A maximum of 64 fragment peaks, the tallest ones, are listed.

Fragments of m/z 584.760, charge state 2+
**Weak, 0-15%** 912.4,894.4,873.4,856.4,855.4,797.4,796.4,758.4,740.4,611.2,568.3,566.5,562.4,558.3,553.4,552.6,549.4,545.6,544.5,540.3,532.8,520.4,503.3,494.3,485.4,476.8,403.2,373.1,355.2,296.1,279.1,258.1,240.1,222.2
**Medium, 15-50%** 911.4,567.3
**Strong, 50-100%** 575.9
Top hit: EKN[Deamidated]GKAEDNY
How sure: almost certain, 99%
Chemical formula: C48H73N13O21 | Calculated monoisotopic mass: 1167.5044 Da | Intensity explained: 74% | Backbone bonds with an ion: 7 of 9 | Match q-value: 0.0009 | Precursor neutral mass: 1167.505 Da
Marked peaks:
296.1: y2
796.4: y7
911.4: y8
520.4: y9++
373.1: b3
558.3: b5
758.4: b7
873.4: b8
494.3: b9++
240.1: b2-H2O
355.2: b3-H2O
740.4: b7-H2O
855.4: b8-H2O
575.9: prec-H2O++
797.4: y7 isotope
912.4: y8 isotope

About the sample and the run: The sample originates from Homo sapiens. Peptides were generated by digestion with chymotrypsin. Fragmentation was done with CID. Fragment tolerance: 0.5 m/z.